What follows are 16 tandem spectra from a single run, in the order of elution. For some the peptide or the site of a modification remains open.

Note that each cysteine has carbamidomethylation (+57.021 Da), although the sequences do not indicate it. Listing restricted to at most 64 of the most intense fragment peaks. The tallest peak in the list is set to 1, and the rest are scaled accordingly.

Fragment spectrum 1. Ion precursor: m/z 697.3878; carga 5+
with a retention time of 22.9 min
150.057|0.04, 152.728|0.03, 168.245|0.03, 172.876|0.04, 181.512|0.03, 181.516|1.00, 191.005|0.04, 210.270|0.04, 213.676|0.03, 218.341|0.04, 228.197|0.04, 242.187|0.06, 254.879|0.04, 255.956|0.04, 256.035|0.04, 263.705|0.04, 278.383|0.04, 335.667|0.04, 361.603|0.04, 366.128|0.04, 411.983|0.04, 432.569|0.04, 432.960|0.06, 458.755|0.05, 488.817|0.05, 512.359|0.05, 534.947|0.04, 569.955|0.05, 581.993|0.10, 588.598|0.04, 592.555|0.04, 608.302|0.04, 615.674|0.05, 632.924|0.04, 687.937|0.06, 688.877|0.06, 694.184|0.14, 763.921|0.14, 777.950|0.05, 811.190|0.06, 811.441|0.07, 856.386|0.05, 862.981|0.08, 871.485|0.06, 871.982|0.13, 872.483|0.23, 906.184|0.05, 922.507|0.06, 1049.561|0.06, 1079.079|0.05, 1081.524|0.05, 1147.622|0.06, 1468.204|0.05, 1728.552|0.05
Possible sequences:
* LKVGDGAEPGVHVGPLITPAALDKVTAHVHDAVAK (0.60)
* another sequence or form (0.40)
Measured neutral mass: 3481.903 Da
Fragment ions: 1147.622 (y11), 871.982 (y17²⁺), 922.507 (y18²⁺), 242.187 (b2), 763.921 (b16²⁺), 862.981 (y17-H2O²⁺), 871.485 (prec⁴⁺), 872.483 (y17²⁺+i)

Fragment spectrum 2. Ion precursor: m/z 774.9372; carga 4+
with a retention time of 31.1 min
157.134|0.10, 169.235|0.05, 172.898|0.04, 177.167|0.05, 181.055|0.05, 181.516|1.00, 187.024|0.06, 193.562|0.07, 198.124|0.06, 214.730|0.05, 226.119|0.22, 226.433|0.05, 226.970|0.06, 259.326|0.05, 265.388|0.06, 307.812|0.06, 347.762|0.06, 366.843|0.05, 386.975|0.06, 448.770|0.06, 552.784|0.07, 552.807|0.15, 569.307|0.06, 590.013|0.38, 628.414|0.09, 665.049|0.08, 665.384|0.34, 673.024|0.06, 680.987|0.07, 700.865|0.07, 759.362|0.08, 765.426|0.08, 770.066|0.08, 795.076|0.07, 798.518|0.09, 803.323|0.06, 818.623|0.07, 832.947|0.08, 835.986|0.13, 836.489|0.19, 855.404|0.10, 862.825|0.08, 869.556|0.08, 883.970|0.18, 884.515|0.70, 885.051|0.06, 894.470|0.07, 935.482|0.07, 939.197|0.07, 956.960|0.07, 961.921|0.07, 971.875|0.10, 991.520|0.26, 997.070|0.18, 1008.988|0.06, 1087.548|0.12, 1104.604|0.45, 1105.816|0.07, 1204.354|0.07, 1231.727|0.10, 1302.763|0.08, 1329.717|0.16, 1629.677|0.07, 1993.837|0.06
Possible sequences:
* AIERPPTPELPQPPAVTAPQHAAVVLLQR (0.90)
Intensity explained: 42%
Measured neutral mass: 3095.720 Da
Fragment ions: 628.414 (y5), 798.518 (y7), 869.556 (y8), 1231.727 (y11), 1302.763 (y12), 835.986 (y16²⁺), 884.515 (y17²⁺), 590.013 (y17³⁺), 997.070 (y19²⁺), 665.049 (y19³⁺), 765.426 (b7), 991.520 (b9), 1104.604 (b10), 552.807 (b10²⁺), 1329.717 (b12), 157.134 (a2), 836.489 (y16²⁺+i)

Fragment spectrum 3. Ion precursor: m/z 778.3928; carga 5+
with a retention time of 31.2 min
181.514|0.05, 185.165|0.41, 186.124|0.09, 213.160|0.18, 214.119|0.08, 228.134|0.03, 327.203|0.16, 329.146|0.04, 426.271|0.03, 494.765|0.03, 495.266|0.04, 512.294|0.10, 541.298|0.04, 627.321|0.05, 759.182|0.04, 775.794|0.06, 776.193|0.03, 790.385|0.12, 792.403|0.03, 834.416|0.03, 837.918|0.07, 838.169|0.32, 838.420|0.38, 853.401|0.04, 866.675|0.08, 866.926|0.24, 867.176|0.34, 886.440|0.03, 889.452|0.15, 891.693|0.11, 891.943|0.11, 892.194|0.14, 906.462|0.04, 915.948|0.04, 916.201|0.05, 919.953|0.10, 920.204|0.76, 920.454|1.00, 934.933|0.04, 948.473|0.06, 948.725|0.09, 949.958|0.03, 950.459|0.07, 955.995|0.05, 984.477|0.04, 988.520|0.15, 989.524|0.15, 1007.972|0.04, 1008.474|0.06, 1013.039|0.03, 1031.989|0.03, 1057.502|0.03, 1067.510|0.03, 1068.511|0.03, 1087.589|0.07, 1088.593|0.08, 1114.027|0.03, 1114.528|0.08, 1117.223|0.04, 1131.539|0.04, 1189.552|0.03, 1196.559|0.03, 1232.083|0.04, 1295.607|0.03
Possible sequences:
* VINVDPTAKPGDNSTRTELETAEYAQVVVYDHVTR (0.90)
Intensity explained: 26%
Measured neutral mass: 3886.928 Da
Fragment ions: 512.294 (y4), 627.321 (y5), 790.385 (y6), 889.452 (y7), 988.520 (y8), 494.765 (y8²⁺), 1087.589 (y9), 213.160 (b2), 327.203 (b3), 426.271 (b4), 541.298 (b5), 948.473 (b18²⁺), 495.266 (y4-NH3), 185.165 (a2), 329.146 (NVD internal), 989.524 (y8+i), 1088.593 (y9+i)

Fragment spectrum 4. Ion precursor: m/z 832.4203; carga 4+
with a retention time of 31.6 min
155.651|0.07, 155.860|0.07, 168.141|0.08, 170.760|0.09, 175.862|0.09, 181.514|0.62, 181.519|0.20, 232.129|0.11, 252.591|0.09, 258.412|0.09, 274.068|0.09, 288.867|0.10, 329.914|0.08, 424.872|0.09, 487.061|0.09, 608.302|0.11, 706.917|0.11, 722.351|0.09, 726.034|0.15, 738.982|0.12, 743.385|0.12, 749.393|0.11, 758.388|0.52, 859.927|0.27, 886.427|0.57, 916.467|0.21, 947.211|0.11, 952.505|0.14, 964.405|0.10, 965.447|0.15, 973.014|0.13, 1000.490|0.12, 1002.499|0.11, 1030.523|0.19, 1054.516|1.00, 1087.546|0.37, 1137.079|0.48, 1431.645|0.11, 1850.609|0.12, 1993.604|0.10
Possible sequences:
* GHQSAAGLEGGPAVDKTAALLDNVPAPPSSAGGTNV (0.90)
Intensity explained: 54%
Measured neutral mass: 3325.652 Da
Fragment ions: 232.129 (y2), 886.427 (y10), 1054.516 (y12), 722.351 (b8), 965.447 (b11), 859.927 (b19²⁺), 916.467 (b20²⁺), 973.014 (b21²⁺), 1030.523 (b22²⁺), 1087.546 (b23²⁺), 1137.079 (b24²⁺), 758.388 (b24³⁺)

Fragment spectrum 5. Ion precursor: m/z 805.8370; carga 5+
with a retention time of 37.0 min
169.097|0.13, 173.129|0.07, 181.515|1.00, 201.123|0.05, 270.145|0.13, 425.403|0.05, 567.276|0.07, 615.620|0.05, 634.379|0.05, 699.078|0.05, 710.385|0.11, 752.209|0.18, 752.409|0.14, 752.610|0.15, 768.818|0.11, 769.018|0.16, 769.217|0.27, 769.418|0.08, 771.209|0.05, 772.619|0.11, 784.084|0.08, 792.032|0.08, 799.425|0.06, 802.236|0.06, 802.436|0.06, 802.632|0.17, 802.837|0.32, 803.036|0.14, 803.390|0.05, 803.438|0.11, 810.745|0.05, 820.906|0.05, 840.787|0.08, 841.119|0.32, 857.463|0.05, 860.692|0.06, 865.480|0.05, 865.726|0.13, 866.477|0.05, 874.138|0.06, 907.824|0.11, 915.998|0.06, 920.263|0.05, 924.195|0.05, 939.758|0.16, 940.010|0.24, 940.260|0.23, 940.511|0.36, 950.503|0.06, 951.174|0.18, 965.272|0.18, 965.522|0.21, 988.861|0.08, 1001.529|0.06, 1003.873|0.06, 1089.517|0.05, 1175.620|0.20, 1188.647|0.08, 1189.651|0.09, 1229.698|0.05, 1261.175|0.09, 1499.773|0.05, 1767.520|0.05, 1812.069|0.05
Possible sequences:
* APTPAEPAKSLLETVGLPSHVQTIRQDPEQSLSLSISK (0.90)
Intensity explained: 25%
Measured neutral mass: 4024.149 Da
Fragment ions: 634.379 (y6), 1188.647 (y11), 965.522 (y17²⁺), 1175.620 (y21²⁺), 784.084 (y21³⁺), 840.787 (y23³⁺), 169.097 (b2), 270.145 (b3), 567.276 (b6), 950.503 (b10), 865.480 (b25³⁺), 802.236 (prec-H2O⁵⁺), 802.436 (prec-NH3⁵⁺), 802.632 (prec-NH3⁵⁺+i), 802.837 (prec-NH3⁵⁺+2i), 803.036 (prec-NH3⁵⁺+3i), 1189.651 (y11+i)

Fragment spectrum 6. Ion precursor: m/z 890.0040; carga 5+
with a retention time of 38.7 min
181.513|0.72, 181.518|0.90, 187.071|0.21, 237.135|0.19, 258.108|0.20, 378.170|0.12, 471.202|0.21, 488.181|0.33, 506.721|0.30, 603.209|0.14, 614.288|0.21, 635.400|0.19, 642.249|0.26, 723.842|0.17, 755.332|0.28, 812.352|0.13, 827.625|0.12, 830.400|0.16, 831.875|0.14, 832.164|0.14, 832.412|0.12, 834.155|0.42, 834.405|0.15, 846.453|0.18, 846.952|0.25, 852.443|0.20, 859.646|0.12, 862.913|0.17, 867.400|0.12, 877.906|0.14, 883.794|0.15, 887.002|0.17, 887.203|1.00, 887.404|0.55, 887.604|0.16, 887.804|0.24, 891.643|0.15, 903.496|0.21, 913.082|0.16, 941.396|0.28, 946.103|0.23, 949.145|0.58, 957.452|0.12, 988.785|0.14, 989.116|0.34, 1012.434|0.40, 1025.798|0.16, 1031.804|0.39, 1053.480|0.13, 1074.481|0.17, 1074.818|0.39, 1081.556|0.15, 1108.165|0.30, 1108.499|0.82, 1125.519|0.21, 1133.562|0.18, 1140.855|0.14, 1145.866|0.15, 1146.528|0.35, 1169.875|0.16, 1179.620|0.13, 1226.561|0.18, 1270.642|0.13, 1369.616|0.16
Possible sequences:
* HVMCNLGEALTEQEVEDM(ox)IKEADVNEDKM(ox)VNYEEFVR (0.90)
Intensity explained: 17%
Measured neutral mass: 4444.984 Da
Fragment ions: 237.135 (b2), 642.249 (b5), 755.332 (b6), 378.170 (b6²⁺), 812.352 (b7), 941.396 (b8), 471.202 (b8²⁺), 1012.434 (b9), 506.721 (b9²⁺), 1125.519 (b10), 1226.561 (b11), 258.108 (GEA internal)

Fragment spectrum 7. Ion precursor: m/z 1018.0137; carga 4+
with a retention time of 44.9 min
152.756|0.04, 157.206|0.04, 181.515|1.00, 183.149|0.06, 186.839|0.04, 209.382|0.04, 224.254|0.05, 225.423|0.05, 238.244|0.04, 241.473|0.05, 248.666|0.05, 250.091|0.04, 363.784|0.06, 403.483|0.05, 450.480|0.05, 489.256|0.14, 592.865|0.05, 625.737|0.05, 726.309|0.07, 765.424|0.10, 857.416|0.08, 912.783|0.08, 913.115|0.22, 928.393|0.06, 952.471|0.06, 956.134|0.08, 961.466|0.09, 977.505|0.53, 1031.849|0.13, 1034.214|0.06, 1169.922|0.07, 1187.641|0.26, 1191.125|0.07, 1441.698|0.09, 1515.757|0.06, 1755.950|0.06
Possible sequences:
* ATYQVTFRPLTM(ox)STPDRPHEGSVFFPIPDGSGLLYR (0.60)
* another sequence or form (0.40)
Measured neutral mass: 4068.026 Da
Fragment ions: 765.424 (y7), 977.505 (y9), 489.256 (y9²⁺), 1187.641 (y11), 1441.698 (b25²⁺), 961.466 (b25³⁺)

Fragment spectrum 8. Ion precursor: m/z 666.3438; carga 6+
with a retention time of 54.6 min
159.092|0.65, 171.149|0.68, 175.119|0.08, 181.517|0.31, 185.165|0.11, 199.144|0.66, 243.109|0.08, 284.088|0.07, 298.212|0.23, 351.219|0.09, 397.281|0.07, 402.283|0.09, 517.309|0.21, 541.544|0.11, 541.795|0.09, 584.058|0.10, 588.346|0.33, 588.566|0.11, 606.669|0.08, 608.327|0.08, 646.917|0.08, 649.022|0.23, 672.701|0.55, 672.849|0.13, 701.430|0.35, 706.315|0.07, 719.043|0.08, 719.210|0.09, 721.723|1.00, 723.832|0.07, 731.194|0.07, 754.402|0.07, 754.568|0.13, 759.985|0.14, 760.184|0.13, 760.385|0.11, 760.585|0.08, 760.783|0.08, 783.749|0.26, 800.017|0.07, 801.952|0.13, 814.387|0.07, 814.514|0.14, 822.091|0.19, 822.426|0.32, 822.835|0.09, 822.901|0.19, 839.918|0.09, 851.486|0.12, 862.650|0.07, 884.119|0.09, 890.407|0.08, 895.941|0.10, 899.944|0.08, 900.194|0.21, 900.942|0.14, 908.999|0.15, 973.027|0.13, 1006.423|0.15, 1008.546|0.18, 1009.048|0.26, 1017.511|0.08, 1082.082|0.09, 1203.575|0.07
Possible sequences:
* VVVVNQPEHAAAEGQDWFAQDVGREGFELLLADVKR (0.99)
Intensity explained: 69%
Measured neutral mass: 3992.019 Da
Fragment ions: 175.119 (y1), 402.283 (y3), 517.309 (y4), 588.346 (y5), 701.430 (y6), 351.219 (y6²⁺), 814.514 (y7), 801.952 (y14²⁺), 851.486 (y15²⁺), 908.999 (y16²⁺), 973.027 (y17²⁺), 649.022 (y17³⁺), 1008.546 (y18²⁺), 672.701 (y18³⁺), 1082.082 (y19²⁺), 721.723 (y19³⁺), 783.749 (y20³⁺), 822.091 (y21³⁺), 199.144 (b2), 298.212 (b3), 397.281 (b4), 608.327 (b12²⁺), 672.849 (b13²⁺), 822.901 (b16²⁺), 814.387 (b16-NH3²⁺), 171.149 (a2), 243.109 (NQ internal), 159.092 (imm(W)), 822.426 (y21³⁺+i), 1009.048 (y18²⁺+i)

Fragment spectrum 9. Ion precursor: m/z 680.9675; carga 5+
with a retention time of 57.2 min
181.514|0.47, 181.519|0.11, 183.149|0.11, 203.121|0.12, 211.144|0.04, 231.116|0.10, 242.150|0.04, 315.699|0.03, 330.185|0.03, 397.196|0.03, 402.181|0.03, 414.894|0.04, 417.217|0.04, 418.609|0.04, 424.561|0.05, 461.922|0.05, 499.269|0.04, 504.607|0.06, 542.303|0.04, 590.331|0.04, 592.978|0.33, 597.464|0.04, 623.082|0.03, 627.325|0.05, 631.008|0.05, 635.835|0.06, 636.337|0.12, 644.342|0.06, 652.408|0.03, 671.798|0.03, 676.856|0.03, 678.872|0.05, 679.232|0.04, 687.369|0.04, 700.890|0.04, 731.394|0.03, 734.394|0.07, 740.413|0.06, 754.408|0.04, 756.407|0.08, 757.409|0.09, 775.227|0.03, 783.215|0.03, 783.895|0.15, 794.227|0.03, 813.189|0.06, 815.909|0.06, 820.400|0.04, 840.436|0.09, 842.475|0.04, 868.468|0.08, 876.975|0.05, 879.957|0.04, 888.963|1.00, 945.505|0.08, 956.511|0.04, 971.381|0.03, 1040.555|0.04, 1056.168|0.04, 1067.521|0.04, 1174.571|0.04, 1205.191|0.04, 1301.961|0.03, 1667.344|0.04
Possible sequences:
* MVVSNLGAKPLCIQIPIGSEDQFKGMIDLVK (0.90)
Intensity explained: 49%
Measured neutral mass: 3399.801 Da
Fragment ions: 783.895 (y14²⁺), 840.436 (y15²⁺), 888.963 (y16²⁺), 592.978 (y16³⁺), 945.505 (y17²⁺), 231.116 (b2), 330.185 (b3), 417.217 (b4), 644.342 (b6), 635.835 (b12²⁺), 756.407 (b14²⁺), 879.957 (y16-H2O²⁺), 203.121 (a2), 183.149 (PL-CO internal), 211.144 (PL internal), 242.150 (IQ internal), 402.181 (CIQ internal), 499.269 (KPLC internal)

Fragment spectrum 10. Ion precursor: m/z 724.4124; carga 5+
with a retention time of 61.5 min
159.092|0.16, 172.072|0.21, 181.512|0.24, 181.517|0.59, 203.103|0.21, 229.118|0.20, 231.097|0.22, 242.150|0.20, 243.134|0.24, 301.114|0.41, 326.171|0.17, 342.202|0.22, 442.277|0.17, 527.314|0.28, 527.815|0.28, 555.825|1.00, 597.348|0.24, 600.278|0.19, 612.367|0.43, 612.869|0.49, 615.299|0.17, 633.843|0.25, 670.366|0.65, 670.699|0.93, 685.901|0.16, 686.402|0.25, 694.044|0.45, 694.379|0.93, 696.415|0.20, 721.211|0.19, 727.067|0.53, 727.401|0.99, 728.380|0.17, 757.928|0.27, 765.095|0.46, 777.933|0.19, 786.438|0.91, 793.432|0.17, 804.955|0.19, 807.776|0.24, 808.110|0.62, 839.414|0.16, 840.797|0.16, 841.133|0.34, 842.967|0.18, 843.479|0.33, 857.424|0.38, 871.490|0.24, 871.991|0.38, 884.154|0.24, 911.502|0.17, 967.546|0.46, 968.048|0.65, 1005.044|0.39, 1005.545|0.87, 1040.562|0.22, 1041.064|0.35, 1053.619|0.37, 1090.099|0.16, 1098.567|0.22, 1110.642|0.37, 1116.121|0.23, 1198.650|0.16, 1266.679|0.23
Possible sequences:
* NGEWLGVTGKPLKNVVAIGIGGSFLGPLFVHTALR (0.90)
Intensity explained: 41%
Measured neutral mass: 3617.026 Da
Fragment ions: 597.348 (y5), 696.415 (y6), 843.479 (y7), 1053.619 (y9), 527.314 (y9²⁺), 1110.642 (y10), 555.825 (y10²⁺), 612.367 (y11²⁺), 685.901 (y12²⁺), 757.928 (y14²⁺), 786.438 (y15²⁺), 871.490 (y17²⁺), 172.072 (b2), 301.114 (b3), 600.278 (b5), 857.424 (b8), 967.546 (b19²⁺), 442.277 (y4-H2O), 1116.121 (b23-NH3²⁺), 242.150 (AIG internal), 159.092 (imm(W)), 527.815 (y9²⁺+i), 612.869 (y11²⁺+i), 686.402 (y12²⁺+i), 871.991 (y17²⁺+i), 968.048 (b19²⁺+i)

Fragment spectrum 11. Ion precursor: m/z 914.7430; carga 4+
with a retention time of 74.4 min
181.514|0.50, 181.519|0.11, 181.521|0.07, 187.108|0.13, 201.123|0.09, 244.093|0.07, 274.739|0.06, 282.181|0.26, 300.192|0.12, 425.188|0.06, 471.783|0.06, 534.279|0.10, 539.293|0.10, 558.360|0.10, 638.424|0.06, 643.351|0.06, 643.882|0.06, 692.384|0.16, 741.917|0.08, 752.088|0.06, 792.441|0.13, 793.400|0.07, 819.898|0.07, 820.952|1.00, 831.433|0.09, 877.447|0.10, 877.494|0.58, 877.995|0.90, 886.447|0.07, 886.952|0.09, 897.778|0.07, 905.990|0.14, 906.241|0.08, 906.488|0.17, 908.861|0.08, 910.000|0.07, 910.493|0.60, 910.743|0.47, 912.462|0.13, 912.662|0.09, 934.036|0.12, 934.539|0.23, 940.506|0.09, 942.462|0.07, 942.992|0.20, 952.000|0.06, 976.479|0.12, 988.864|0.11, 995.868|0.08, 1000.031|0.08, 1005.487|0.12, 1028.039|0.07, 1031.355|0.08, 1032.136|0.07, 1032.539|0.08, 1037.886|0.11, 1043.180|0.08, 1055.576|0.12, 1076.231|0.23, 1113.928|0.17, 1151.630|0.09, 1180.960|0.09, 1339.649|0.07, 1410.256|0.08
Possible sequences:
* VSLLNFFVTPEGLEDQLLGTVVTQERPDLANLK (0.90)
Intensity explained: 50%
Measured neutral mass: 3654.943 Da
Fragment ions: 558.360 (y5), 1055.576 (y9), 692.384 (y12²⁺), 741.917 (y13²⁺), 792.441 (y14²⁺), 820.952 (y15²⁺), 877.494 (y16²⁺), 934.036 (y17²⁺), 187.108 (b2), 300.192 (b3), 282.181 (b3-H2O), 910.493 (prec-NH3⁴⁺), 877.995 (y16²⁺+i), 910.743 (prec-NH3⁴⁺+i), 934.539 (y17²⁺+i)

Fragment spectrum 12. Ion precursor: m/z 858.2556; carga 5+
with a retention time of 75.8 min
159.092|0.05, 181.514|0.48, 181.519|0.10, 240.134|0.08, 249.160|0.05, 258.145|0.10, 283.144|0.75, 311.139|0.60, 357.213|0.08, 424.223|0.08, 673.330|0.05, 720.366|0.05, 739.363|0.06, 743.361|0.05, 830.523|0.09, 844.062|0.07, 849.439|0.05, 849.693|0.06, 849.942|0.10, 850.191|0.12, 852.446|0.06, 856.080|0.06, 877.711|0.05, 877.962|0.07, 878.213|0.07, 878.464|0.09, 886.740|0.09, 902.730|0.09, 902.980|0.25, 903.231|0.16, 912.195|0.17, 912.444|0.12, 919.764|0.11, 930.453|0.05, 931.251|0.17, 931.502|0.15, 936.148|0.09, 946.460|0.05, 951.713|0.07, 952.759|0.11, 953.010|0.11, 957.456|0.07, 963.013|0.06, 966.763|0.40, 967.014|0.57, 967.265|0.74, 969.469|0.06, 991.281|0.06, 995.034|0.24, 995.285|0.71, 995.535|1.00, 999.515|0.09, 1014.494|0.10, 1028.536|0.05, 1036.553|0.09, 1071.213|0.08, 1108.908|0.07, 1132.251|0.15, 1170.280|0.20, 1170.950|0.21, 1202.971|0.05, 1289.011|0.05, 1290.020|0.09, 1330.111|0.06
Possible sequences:
* FYIGSIVLALEYLHNNNIVYRDLKPENVFIDASGYVK (0.60)
* another sequence or form (0.40)
Measured neutral mass: 4286.242 Da
Fragment ions: 739.363 (y7), 852.446 (y8), 999.515 (y9), 1132.251 (y29³⁺), 1202.971 (y31³⁺), 311.139 (b2), 424.223 (b3), 967.014 (y17-H2O²⁺), 283.144 (a2), 240.134 (IGS-H2O internal), 258.145 (IGS internal), 357.213 (DLK internal)

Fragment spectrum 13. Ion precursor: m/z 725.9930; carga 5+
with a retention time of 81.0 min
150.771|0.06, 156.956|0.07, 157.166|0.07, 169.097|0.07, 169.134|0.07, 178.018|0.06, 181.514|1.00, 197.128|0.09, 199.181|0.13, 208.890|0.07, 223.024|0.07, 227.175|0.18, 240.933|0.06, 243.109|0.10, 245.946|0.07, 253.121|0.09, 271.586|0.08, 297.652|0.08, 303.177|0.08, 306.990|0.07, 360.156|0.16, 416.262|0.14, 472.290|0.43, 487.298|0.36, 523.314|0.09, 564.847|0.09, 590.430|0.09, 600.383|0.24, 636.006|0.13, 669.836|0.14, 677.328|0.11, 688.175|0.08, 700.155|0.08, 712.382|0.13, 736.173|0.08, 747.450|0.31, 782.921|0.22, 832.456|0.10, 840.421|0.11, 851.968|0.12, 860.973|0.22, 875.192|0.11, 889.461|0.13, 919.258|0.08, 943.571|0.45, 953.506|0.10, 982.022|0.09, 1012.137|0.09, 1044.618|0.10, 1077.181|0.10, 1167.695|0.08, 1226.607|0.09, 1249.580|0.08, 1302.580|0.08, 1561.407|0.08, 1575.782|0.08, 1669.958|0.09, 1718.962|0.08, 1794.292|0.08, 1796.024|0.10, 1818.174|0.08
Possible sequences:
* LLLDSRPAAEQEQLVNQPDFFGLTPVFLALQR (0.90)
Intensity explained: 49%
Measured neutral mass: 3624.929 Da
Fragment ions: 303.177 (y2), 416.262 (y3), 487.298 (y4), 600.383 (y5), 747.450 (y6), 943.571 (y8), 472.290 (y8²⁺), 1044.618 (y9), 860.973 (y15²⁺), 982.022 (y17²⁺), 227.175 (b2), 782.921 (b14²⁺), 832.456 (b15²⁺), 953.506 (b17²⁺), 851.968 (y15-H2O²⁺), 1226.607 (b22-NH3²⁺), 199.181 (a2), 169.097 (PA internal), 169.134 (PV-CO internal), 197.128 (PV internal), 243.109 (NQ internal), 360.156 (PDF internal), 677.328 (PDFFGL internal)

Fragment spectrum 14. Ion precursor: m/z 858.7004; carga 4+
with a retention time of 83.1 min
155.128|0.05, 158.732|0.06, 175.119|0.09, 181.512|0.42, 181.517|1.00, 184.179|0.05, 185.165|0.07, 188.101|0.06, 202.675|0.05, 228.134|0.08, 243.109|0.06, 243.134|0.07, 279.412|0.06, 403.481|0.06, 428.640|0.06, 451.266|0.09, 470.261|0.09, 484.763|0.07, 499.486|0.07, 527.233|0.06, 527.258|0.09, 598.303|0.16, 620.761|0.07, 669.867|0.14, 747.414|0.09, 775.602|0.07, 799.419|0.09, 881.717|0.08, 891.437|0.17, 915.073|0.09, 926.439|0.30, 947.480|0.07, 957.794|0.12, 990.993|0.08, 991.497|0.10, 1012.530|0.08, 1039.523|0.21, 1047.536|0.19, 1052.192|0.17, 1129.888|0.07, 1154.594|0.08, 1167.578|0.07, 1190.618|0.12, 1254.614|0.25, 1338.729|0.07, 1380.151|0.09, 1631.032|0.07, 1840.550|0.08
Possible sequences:
* IENLDTLVNLNVLSLGNNQLSQLDNVM(ox)YLR (0.90)
Intensity explained: 38%
Measured neutral mass: 3430.772 Da
Fragment ions: 175.119 (y1), 451.266 (y3), 598.303 (y4), 926.439 (y7), 1039.523 (y8), 1167.578 (y9), 1254.614 (y10), 947.480 (y16²⁺), 990.993 (y17²⁺), 1047.536 (y18²⁺), 243.134 (b2), 470.261 (b4), 799.419 (b7), 1012.530 (b9), 1338.729 (b12), 747.414 (y6-CH4SO), 1190.618 (y10-CH4SO), 991.497 (y17²⁺+i)

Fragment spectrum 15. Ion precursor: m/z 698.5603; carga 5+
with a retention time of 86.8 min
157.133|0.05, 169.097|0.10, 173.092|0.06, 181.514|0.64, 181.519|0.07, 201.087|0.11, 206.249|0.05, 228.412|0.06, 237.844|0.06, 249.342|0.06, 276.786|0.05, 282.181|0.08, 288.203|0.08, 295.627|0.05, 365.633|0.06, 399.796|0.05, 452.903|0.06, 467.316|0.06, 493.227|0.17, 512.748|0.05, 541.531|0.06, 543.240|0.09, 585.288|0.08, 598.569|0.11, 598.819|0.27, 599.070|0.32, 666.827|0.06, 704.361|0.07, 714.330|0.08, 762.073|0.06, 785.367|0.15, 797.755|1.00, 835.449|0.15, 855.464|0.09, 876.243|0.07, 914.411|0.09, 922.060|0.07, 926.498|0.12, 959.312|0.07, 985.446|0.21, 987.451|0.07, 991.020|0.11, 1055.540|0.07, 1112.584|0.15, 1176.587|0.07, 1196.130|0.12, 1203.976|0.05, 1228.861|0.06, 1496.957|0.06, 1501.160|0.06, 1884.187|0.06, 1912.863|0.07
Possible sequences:
* AEAEAALEEAIPALEEAAAALQDLSKDHITEIR (0.90)
Intensity explained: 41%
Measured neutral mass: 3487.765 Da
Fragment ions: 288.203 (y2), 855.464 (y15²⁺), 926.498 (y17²⁺), 991.020 (y18²⁺), 1055.540 (y19²⁺), 1196.130 (y22²⁺), 797.755 (y22³⁺), 835.449 (y23³⁺), 201.087 (b2), 543.240 (b6), 785.367 (b8), 914.411 (b9), 985.446 (b10), 173.092 (a2), 282.181 (AIP internal)

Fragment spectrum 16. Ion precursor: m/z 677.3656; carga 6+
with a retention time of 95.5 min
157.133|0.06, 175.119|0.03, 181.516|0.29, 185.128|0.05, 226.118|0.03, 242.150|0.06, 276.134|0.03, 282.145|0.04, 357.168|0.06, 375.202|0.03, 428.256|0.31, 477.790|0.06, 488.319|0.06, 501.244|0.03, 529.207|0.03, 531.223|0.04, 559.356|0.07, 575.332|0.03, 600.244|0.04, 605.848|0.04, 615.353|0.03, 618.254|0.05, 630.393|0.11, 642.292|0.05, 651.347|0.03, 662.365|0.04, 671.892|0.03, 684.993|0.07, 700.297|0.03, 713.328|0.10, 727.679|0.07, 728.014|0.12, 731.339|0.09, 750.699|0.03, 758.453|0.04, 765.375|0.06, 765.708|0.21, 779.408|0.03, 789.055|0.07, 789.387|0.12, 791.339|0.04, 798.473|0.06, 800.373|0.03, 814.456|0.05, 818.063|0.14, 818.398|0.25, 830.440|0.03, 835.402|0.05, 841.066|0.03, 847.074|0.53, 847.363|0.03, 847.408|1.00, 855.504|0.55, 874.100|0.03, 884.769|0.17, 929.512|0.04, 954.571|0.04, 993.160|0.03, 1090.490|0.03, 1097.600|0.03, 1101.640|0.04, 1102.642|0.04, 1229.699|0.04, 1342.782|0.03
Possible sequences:
* ALGLTTLQMVSLISQAPTTPDGMVQYIQFVPQAASIIR (0.90)
Intensity explained: 30%
Measured neutral mass: 4058.150 Da
Fragment ions: 175.119 (y1), 488.319 (y4), 559.356 (y5), 630.393 (y6), 758.453 (y7), 855.504 (y8), 428.256 (y8²⁺), 954.571 (y9), 477.790 (y9²⁺), 1101.640 (y10), 1229.699 (y11), 615.353 (y11²⁺), 1342.782 (y12), 671.892 (y12²⁺), 185.128 (b2), 242.150 (b3), 798.473 (b8), 929.512 (b9), 1097.600 (b11-H2O), 157.133 (a2), 375.202 (QFV internal), 1102.642 (y10+i)

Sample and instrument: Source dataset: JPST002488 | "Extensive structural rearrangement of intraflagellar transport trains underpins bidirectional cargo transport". The sample comes from Chlamydomonas reinhardtii. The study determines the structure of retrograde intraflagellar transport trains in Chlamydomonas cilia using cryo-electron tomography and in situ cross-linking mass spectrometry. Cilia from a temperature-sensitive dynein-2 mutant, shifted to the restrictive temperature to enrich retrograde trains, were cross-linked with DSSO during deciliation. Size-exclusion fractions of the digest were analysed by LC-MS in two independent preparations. Experimental condition: strain: CC-4422 (dhc1b-3, mt+); genotype: dhc1b-3 temperature-sensitive dynein-2 heavy chain mutant; material: cilia; treatment: 34 °C for 10 hours, in situ DSSO cross-linking; medium: Tris-acetate-phosphate (TAP); extract: DSSO cross-linked peptides, size exclusion chromatography fraction; fraction: SEC B2. Proteins were subjected to digestion with trypsin. Run on Orbitrap Eclipse.